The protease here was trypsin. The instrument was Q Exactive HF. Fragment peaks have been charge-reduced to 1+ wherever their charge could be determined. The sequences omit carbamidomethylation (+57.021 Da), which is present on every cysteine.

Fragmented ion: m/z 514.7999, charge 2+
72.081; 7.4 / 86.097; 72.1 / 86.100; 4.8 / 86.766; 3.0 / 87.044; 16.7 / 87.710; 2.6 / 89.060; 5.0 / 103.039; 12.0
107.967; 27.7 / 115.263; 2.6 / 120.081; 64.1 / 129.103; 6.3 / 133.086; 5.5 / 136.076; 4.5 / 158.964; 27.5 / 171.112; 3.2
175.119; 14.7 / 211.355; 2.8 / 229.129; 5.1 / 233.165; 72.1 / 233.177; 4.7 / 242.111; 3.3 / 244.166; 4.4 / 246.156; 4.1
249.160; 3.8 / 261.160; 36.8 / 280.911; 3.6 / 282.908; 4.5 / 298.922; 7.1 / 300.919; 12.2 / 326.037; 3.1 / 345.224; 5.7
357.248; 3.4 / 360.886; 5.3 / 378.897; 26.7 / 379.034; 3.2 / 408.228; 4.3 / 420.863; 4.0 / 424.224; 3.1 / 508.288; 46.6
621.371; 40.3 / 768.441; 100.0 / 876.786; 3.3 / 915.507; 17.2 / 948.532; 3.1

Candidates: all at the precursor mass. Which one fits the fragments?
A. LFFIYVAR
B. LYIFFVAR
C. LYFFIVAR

A
A count of matched b and y ions gives 9 for A, 4 for B and 5 for C.

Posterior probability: 99%
Matched peaks: {"imm(V)": 72.08, "imm(L/I)": 86.10, "imm(F)": 120.08, "imm(Y)": 136.08, "internal VA": 171.11, "y_1": 175.12, "y_2-NH3": 229.13, "a_2": 233.17, "y_2": 246.16, "b_2": 261.16, "y_3": 345.22, "b_3": 408.23, "internal FIY": 424.22, "y_4": 508.29, "y_5": 621.37, "y_6": 768.44, "y_7": 915.51}